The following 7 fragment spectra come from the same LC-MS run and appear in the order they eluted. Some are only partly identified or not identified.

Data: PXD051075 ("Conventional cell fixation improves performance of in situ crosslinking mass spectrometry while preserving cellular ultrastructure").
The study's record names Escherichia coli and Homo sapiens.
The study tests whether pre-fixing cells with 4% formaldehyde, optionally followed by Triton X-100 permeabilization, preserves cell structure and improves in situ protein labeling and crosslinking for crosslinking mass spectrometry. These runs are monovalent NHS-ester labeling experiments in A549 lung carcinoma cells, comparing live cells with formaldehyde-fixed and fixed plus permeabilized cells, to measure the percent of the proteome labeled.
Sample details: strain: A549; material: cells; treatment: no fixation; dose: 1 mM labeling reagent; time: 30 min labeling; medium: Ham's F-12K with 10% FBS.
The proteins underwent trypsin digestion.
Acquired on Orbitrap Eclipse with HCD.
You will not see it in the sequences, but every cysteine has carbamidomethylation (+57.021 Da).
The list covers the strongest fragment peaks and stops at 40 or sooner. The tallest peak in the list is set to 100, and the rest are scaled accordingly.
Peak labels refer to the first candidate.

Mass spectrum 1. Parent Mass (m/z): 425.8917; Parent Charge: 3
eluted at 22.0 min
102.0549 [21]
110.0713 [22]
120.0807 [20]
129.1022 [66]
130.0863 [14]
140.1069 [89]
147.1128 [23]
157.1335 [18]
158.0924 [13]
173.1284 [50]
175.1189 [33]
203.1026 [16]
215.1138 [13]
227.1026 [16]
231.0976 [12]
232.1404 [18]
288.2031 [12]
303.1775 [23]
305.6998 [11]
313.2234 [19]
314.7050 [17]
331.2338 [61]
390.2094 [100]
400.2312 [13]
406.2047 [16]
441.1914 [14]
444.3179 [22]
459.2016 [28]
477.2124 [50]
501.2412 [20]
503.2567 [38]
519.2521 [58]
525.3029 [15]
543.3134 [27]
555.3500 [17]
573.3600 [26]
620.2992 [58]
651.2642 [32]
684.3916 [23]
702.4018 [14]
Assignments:
147.1128,y1
331.2338,y2
444.3179,y3
573.3600,y4
702.4018,y5
400.2312,y6++
477.2124,b4
129.1022,y1-H2O
130.0863,y1-NH3
313.2234,y2-H2O
555.3500,y4-H2O
684.3916,y5-H2O
459.2016,b4-H2O
102.0549,imm(E)
Best match: KCSTPEEIK[+56.0262]K - 90%

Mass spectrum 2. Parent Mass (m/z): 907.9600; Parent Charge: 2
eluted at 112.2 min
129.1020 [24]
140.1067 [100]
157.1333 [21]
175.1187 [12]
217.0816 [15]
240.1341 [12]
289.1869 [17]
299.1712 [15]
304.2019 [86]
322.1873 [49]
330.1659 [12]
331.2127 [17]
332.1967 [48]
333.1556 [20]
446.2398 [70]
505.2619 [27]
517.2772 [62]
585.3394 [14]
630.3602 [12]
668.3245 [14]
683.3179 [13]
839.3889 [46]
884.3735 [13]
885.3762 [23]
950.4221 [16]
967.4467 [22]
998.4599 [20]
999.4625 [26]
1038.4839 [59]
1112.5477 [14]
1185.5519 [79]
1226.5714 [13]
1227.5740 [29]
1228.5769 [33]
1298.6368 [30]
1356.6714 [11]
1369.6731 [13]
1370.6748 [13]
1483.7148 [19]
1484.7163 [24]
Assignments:
289.1869,y3
505.2619,y5
668.3245,y6
839.3889,y8
967.4467,y9
1038.4839,y10
1185.5519,y11
1298.6368,y12
1369.6731,y13
1483.7148,y14
332.1967,b2
446.2398,b3
517.2772,b4
630.3602,b5
129.1020,y1-H2O
950.4221,y9-NH3
157.1333,a1
304.2019,a2
217.0816,int SE
299.1712,int NAL
333.1556,int FNA
1370.6748,y13 isotope
1484.7163,y14 isotope
Best match: K[+56.0262]FNALFAQGNYSEAAK - 90%

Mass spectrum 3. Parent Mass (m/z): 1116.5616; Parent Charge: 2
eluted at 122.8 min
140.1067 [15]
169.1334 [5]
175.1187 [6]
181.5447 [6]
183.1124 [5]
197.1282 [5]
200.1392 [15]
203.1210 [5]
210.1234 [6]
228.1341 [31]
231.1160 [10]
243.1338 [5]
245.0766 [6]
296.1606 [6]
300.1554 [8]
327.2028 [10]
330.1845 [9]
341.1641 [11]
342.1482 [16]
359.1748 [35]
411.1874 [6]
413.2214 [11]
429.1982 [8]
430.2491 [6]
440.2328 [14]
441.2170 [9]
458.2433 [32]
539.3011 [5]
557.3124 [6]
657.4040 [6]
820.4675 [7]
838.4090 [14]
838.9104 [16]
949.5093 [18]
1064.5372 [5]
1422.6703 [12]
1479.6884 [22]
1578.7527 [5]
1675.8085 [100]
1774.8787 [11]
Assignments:
175.1187,y1
657.4040,y5
820.4675,y6
949.5093,y7
1064.5372,y8
1422.6703,y11
1479.6884,y12
1578.7527,y13
1675.8085,y14
838.4090,y14++
1774.8787,y15
228.1341,b2
359.1748,b3
458.2433,b4
557.3124,b5
210.1234,b2-H2O
341.1641,b3-H2O
342.1482,b3-NH3
440.2328,b4-H2O
441.2170,b4-NH3
539.3011,b5-H2O
200.1392,a2
430.2491,a4
169.1334,int VP-CO
197.1282,int VP
203.1210,int VM-CO
231.1160,int VM
245.0766,int DE
330.1845,int VMV
838.9104,y14++ isotope
Best match: QVMVVPVGPTCDEYAQK[+56.0262]VR - 90%

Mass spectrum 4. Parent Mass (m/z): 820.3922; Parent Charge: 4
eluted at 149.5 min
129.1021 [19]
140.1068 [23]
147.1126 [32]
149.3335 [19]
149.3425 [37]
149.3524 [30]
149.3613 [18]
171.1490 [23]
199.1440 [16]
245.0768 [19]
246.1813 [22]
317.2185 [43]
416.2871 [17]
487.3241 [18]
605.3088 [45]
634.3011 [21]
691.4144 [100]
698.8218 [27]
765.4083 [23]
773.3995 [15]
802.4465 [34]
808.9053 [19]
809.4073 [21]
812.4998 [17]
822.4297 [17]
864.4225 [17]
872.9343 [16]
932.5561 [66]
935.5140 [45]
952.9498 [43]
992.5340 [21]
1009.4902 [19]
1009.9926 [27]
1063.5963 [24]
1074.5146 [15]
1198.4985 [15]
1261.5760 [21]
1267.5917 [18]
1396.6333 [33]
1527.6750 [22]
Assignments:
147.1126,y1
246.1813,y2
317.2185,y3
808.9053,y14++
872.9343,y15++
952.9498,y16++
1009.4902,y17++
605.3088,b5
773.3995,b7
1261.5760,b11
129.1021,y1-H2O
864.4225,y15-NH3++
809.4073,y14++ isotope
1009.9926,y17++ isotope
Best match: FPVFNPATEEELCQVEEGDKEDVDK[+56.0262]AVK - 25%; or FPVFNPATEEELCQVEEGDK[+56.0262]EDVDKAVK - 10%

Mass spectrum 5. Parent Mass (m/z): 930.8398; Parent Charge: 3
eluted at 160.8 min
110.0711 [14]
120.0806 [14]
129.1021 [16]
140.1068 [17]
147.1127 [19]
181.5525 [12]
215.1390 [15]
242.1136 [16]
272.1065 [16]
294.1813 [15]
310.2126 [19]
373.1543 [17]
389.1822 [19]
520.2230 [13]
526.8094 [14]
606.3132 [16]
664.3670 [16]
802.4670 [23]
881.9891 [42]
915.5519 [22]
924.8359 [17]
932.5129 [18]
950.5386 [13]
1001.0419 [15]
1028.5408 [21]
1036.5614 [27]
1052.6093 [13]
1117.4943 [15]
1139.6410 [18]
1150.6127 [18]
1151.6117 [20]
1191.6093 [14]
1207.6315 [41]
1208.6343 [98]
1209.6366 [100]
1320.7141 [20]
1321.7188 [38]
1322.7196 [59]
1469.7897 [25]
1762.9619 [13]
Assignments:
147.1127,y1
802.4670,y7
915.5519,y8
1052.6093,y9
526.8094,y9++
1139.6410,y10
1762.9619,y17
881.9891,y17++
932.5129,y18++
1001.0419,y19++
1036.5614,y20++
1150.6127,y22++
215.1390,b2
606.3132,b5
1028.5408,b9
129.1021,y1-H2O
310.2126,b3-H2O
924.8359,p-H2O+++
110.0711,imm(H)
Best match: LTLYDIAHTPGVAADLSHIETK[+56.0262]AAVK - 30%

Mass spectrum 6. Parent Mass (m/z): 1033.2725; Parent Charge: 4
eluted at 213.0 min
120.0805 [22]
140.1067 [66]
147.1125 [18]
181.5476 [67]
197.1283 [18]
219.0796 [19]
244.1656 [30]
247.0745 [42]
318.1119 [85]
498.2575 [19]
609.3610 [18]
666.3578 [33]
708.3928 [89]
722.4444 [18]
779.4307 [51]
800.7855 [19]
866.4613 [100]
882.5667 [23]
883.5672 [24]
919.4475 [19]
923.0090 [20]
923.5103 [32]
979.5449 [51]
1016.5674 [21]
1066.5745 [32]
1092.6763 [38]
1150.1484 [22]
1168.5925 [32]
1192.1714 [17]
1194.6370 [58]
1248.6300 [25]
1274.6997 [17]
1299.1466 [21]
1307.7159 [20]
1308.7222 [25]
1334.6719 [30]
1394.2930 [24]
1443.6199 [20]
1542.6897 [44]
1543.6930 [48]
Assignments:
147.1125,y1
498.2575,y4
708.3928,y6
779.4307,y7
866.4613,y8
979.5449,y9
1066.5745,y10
1194.6370,y12
1307.7159,y13
247.0745,b2
219.0796,a2
318.1119,int MGE
120.0805,imm(F)
1308.7222,y13 isotope
Best match: N[+0.9840]MSYQGFTK[+56.0262]DNGVVPVVKELMGEEILGASLSAPLTSYK - 30%; or NMSYQGFTK[+56.0262]DN[+0.9840]GVVPVVKELMGEEILGASLSAPLTSYK - 10%

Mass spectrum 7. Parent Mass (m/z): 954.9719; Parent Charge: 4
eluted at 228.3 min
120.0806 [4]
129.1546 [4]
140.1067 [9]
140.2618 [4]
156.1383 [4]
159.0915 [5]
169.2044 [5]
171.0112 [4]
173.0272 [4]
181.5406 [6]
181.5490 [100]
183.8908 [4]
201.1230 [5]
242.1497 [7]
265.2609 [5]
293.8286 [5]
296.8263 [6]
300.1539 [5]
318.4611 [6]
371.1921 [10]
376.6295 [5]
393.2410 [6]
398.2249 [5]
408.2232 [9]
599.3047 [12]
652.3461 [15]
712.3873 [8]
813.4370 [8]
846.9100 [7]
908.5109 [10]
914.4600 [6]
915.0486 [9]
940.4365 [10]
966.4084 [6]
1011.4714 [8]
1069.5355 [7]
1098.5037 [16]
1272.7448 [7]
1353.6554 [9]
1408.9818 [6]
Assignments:
408.2232,y4
652.3461,y6
940.4365,y8
1011.4714,y9
1098.5037,y10
1353.6554,y13
599.3047,b5
300.1539,b5++
712.3873,b6
813.4370,b7
908.5109,b8-H2O
201.1230,a2
371.1921,int DK[+56.0262]A
120.0806,imm(F)
159.0915,imm(W)
Best match: DIDK[+56.0262]AITISSALQAGTVWVN[+0.9840]CYGVVSAQCPFGGFK - 25%; or DIDK[+56.0262]AITISSALQ[+0.9840]AGTVWVNCYGVVSAQCPFGGFK - 5%